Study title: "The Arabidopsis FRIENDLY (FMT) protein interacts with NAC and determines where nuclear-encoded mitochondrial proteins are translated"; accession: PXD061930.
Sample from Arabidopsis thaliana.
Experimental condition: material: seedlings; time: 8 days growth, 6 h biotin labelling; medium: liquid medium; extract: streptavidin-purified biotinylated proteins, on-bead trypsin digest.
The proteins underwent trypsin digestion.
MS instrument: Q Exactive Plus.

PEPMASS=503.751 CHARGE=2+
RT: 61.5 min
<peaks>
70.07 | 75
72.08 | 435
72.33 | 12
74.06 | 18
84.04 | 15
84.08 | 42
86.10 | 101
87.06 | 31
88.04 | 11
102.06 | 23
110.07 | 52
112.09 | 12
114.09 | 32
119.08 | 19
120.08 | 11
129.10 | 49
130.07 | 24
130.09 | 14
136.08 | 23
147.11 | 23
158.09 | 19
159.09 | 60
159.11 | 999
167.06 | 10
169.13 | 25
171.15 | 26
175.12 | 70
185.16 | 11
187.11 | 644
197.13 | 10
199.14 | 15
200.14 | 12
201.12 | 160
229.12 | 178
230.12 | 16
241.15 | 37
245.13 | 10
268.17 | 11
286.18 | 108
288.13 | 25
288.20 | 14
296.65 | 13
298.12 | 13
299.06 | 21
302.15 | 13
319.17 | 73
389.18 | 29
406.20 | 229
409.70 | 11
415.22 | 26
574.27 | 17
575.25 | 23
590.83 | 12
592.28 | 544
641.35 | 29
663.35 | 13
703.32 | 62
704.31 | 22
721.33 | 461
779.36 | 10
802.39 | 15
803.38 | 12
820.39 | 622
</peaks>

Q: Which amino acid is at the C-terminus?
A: It is arginine (R).

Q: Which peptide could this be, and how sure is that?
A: SVVEWSGSR (0.99)

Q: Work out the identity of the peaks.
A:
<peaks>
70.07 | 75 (?)
72.08 | 435 (imm. V)
72.33 | 12 (?)
74.06 | 18 (?)
84.04 | 15 (imm. E-18)
84.08 | 42 (?)
86.10 | 101 (?)
87.06 | 31 (?)
88.04 | 11 (?)
102.06 | 23 (imm. E)
110.07 | 52 (?)
112.09 | 12 (imm. R-17)
114.09 | 32 (?)
119.08 | 19 (?)
120.08 | 11 (?)
129.10 | 49 (?)
130.07 | 24 (?)
130.09 | 14 (?)
136.08 | 23 (?)
147.11 | 23 (?)
158.09 | 19 (y1-17)
159.09 | 60 (imm. W)
159.11 | 999 (a2)
167.06 | 10 (?)
169.13 | 25 (?)
171.15 | 26 (int(VV-28))
175.12 | 70 (y1)
185.16 | 11 (?)
187.11 | 644 (b2)
197.13 | 10 (?)
199.14 | 15 (int(VV))
200.14 | 12 (?)
201.12 | 160 (int(VE-28))
229.12 | 178 (int(VE))
230.12 | 16 (?)
241.15 | 37 (?)
245.13 | 10 (y2-17)
268.17 | 11 (b3-18)
286.18 | 108 (b3)
288.13 | 25 (y5-17(2+))
288.20 | 14 (?)
296.65 | 13 (y5(2+))
298.12 | 13 (?)
299.06 | 21 (?)
302.15 | 13 (y3-17)
319.17 | 73 (y3)
389.18 | 29 (y4-17)
406.20 | 229 (y4)
409.70 | 11 (?)
415.22 | 26 (b4)
574.27 | 17 (y5-18)
575.25 | 23 (y5-17)
590.83 | 12 (?)
592.28 | 544 (y5)
641.35 | 29 (?)
663.35 | 13 (?)
703.32 | 62 (y6-18)
704.31 | 22 (?)
721.33 | 461 (y6)
779.36 | 10 (?)
802.39 | 15 (y7-18)
803.38 | 12 (?)
820.39 | 622 (y7)
</peaks>

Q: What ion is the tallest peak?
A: The peak at m/z 159.11 belongs to a2, i.e. the first 2 residues (SV), charge 1+, minus CO.

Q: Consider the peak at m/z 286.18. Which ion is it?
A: m/z 286.18 represents b3, namely the first 3 residues (SVV), charge 1+.

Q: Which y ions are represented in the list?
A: y1, y3, y4, y5, y6 and y7.

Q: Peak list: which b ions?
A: b2, b3 and b4.